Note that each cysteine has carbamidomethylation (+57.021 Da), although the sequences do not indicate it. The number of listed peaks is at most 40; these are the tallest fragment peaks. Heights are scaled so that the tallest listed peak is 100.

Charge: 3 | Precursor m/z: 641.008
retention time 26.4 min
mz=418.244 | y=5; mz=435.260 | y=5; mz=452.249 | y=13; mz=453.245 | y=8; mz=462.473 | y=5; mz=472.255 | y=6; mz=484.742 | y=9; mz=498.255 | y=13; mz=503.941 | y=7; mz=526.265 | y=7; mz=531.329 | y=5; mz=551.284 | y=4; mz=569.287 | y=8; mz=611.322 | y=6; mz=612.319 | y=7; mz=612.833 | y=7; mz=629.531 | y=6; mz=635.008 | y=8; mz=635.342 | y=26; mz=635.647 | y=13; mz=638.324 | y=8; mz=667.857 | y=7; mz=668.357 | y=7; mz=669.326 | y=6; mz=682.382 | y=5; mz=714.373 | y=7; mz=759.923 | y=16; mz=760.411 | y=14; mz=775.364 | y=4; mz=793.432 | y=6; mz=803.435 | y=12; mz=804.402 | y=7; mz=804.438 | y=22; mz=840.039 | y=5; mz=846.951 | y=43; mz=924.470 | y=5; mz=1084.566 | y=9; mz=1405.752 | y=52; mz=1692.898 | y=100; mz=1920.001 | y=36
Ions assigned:
- y17, 1692.898
- y14, 1405.752
- y17^2, 846.951
- precursor-NH3^3, 635.342
- y15^2, 759.923
- b5-H2O, 498.255
- y16^2, 803.435
- y11, 1084.566
- precursor-H2O^3, 635.008
- b6-H2O, 569.287
- y13^2 iso1, 668.357
- y13^2, 667.857
- y12^2, 611.322
- b7-H2O, 682.382
- y4, 418.244
- y5, 531.329
Matches:
1. EVSSIAIHPGGDNLIVGSR, 99%
Modifications: none
Elemental formula: C82H137N25O28
Order taken from the database: E1-V2, P9-L14, V16-R19

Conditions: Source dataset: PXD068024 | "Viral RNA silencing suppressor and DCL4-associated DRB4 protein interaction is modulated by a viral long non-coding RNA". The specimen is from Nicotiana benthamiana. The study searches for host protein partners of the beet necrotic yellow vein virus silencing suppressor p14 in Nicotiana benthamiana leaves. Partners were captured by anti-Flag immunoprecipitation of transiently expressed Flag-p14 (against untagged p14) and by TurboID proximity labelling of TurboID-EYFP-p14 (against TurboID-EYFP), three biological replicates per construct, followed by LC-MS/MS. Experimental condition: material: leaf; treatment: TurboID-EYFP-p14 (bait); extract: streptavidin enrichment of biotinylated proteins; dose: 200 µM biotin; time: 40 h post-infiltration plus 6 h biotin; method: timsTOF Pro 2, DDA. Cleaved with trypsin.